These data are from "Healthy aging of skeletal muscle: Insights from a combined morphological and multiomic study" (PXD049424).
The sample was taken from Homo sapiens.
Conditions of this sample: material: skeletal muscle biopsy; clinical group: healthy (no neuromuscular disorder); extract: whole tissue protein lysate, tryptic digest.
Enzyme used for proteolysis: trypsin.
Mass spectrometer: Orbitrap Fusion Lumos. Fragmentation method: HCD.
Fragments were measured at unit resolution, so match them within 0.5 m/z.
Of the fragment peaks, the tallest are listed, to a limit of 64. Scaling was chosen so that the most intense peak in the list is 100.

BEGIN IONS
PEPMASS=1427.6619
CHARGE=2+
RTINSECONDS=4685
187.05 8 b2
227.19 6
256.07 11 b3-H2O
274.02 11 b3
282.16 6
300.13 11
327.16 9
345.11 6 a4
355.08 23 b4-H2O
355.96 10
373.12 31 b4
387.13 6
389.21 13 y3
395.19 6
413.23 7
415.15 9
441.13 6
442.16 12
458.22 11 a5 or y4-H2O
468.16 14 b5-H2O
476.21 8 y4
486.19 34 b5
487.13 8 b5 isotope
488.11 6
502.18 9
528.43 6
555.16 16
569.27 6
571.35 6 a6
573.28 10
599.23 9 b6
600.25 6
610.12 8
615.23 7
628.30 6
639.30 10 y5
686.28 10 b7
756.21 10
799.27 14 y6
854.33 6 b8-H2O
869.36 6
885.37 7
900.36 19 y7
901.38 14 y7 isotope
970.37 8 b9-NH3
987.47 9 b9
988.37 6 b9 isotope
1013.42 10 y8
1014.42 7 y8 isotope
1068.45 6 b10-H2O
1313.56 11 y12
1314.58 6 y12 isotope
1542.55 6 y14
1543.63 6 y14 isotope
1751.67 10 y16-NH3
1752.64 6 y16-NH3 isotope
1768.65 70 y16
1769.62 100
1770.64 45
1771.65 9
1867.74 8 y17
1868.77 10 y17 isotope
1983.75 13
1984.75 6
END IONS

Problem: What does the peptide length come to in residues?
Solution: Residue count: 26.

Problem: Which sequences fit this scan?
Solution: {"ADSVILSWDVPEDNGGGEITC[+57.0215]YSIEK": "very high"}